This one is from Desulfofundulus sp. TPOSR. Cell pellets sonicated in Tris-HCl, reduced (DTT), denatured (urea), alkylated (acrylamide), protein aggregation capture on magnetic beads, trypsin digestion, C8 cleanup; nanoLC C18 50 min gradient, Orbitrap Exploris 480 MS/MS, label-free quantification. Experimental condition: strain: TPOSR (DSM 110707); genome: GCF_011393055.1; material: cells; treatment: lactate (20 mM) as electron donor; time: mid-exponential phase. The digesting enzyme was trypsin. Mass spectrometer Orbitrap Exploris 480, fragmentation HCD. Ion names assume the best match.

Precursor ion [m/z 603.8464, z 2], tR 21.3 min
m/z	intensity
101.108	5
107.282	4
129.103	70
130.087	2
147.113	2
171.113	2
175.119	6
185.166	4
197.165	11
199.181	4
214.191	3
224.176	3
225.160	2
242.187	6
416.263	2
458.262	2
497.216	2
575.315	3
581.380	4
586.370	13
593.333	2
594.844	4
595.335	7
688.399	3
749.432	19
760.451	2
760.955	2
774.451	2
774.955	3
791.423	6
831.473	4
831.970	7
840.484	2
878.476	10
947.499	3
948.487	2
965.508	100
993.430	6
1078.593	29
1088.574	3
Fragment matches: y1 175.119; y3 416.263; y5 586.370; y6 749.432; y7 878.476; y8 965.508; y9 1078.593; b2 242.187; b4 458.262; y8-H2O 947.499; y8-NH3 948.487; b2-H2O 224.176; b2-NH3 225.160; a1 101.108; a2 214.191; precursor-H2O²⁺ 594.844; precursor-NH3²⁺ 595.335; internal GL 171.113
Proposed peptide: KISEYGLQLR (high, 99%)
PTMs: none
Precursor mass error: +1.2 ppm
Matched intensity: 60%
Cleavages seen: 7 of 9
From protein: Small ribosomal subunit protein uS4 (rpsD, A0A1M6GAD1)